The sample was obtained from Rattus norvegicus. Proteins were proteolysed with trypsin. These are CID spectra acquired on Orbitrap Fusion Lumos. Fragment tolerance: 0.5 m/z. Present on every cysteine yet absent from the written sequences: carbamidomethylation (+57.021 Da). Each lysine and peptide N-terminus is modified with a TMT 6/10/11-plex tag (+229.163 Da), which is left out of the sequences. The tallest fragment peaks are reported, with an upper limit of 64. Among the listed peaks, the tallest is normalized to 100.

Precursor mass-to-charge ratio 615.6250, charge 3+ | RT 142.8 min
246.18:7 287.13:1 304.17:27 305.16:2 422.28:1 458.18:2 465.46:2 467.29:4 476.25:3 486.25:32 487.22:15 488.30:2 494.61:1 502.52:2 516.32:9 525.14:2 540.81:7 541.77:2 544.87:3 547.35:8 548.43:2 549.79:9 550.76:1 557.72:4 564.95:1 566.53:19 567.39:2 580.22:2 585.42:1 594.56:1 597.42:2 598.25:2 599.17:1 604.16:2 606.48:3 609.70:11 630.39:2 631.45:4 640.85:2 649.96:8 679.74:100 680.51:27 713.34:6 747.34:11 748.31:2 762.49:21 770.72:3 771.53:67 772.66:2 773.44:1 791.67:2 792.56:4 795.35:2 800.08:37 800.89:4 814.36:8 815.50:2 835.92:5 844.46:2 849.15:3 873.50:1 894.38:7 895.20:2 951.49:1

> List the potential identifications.
TTDAEFHTFFDER [very high, 99%]

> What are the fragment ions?
304.17 = y2, 476.25 = y7^2, 516.32 = b7^2, 547.35 = b3, 548.43 = b3 iso1, 549.79 = y8^2, 609.70 = precursor-H2O^3, 649.96 = y10^2, 713.34 = y5, 747.34 = b5, 748.31 = b5 iso1, 762.49 = b11-H2O^2, 771.53 = b11^2, 814.36 = y6, 815.50 = y6 iso1, 835.92 = b12^2, 894.38 = b6, 895.20 = b6 iso1, 951.49 = y7

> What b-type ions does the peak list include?
b3, b5, b6, b7, b11 and b12.

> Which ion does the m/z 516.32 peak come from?
What appears at m/z 516.32 is b7^2, namely the first 7 residues (TTDAEFH), charge 2+.

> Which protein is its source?
Prothrombin (F2, P18292), residues 311 to 323.